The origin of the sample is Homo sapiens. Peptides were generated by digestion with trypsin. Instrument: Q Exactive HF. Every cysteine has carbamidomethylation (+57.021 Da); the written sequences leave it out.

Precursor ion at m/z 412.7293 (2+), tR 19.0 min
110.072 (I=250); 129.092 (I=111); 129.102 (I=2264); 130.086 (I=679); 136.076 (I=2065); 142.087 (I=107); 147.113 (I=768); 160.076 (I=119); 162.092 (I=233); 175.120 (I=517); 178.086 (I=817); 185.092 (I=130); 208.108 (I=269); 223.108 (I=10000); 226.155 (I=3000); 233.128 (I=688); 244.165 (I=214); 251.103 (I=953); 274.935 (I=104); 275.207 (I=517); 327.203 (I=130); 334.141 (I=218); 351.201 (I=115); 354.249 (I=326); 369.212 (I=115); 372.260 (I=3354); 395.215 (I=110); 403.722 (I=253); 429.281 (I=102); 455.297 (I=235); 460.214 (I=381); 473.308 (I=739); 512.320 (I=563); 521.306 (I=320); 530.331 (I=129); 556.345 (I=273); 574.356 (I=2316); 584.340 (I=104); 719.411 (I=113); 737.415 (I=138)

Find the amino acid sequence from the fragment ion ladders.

Precursor record: m/z 412.7293 | charge 2+ | neutral mass 823.444 Da.

y series from the C-terminal end, starting value H2O + H+ (19.018):
y1 147.113: +128.095 = K
y2 275.207: +128.094 = K
y3 372.260: +97.053 = P
y4 473.308: +101.048 = T
y5 574.356: +101.048 = T
y6 737.415: +163.059 = Y
Last y ion to whole peptide (MH+): 87.04 = S

Calculated mass 823.444 Da; matched peptide SYTTPKK.

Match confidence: 99%
Matched peaks: 147.113 (y1), 275.207 (y2), 372.260 (y3), 473.308 (y4), 574.356 (y5), 737.415 (y6), 369.212 (y6²⁺), 251.103 (b2), 129.102 (y1-H2O), 130.086 (y1-NH3), 354.249 (y3-H2O), 455.297 (y4-H2O), 556.345 (y5-H2O), 719.411 (y6-H2O), 334.141 (b3-H2O), 223.108 (a2), 403.722 (p-H2O²⁺), 226.155 (internal PK), 327.203 (internal TPK), 136.076 (immonium Y)